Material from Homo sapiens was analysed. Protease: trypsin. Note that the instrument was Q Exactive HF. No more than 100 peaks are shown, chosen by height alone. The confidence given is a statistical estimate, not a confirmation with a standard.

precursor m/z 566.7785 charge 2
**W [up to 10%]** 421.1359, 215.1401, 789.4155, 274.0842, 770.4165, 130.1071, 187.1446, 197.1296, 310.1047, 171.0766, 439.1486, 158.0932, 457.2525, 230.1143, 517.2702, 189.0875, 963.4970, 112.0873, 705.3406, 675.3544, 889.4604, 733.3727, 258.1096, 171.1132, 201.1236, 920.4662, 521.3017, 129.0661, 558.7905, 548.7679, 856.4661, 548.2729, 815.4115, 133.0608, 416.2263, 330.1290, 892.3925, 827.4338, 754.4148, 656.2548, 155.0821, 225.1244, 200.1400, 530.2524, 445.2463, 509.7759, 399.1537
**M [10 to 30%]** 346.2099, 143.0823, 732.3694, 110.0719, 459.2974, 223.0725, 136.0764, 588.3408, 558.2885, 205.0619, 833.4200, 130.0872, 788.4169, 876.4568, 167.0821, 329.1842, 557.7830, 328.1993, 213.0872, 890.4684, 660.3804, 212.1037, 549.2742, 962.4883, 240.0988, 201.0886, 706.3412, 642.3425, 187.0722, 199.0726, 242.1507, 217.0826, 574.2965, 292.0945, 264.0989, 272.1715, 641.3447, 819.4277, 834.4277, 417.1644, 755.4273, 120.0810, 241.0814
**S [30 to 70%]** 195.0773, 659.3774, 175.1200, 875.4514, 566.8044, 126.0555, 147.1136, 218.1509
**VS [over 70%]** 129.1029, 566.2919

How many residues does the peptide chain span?
10 residues in total.

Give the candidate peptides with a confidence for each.
(ac)-QSSEAEIQAK, probable

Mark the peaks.
129.1029 (y1-H2O) | 130.0872 (y1-NH3) | 130.1071 (y1-H2O+i) | 143.0823 (a1) | 147.1136 (y1) | 171.0766 (b1) | 200.1400 (y2-H2O) | 201.1236 (y2-NH3) | 218.1509 (y2) | 230.1143 (a2) | 240.0988 (b2-H2O) | 241.0814 (b2-NH3) | 258.1096 (b2) | 328.1993 (y3-H2O) | 329.1842 (y3-NH3) | 330.1290 (internal-EAE) | 346.2099 (y3) | 417.1644 (internal-SEAE) | 459.2974 (y4) | 557.7830 (parent-H2O^2) | 558.2885 (parent-H2O^2+i) | 558.7905 (parent-H2O^2+2i) | 588.3408 (y5) | 642.3425 (y6-NH3) | 656.2548 (b6-H2O) | 659.3774 (y6) | 660.3804 (y6+i) | 770.4165 (y7-H2O) | 788.4169 (y7) | 789.4155 (y7+i) | 875.4514 (y8) | 876.4568 (y8+i) | 962.4883 (y9) | 963.4970 (y9+i)

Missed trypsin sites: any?
None were missed.

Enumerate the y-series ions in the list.
y1, y2, y3, y4, y5, y6, y7, y8 and y9.

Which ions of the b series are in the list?
b1 and b2.

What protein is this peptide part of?
Plectin (PLEC, Q15149), residues 1564 to 1573.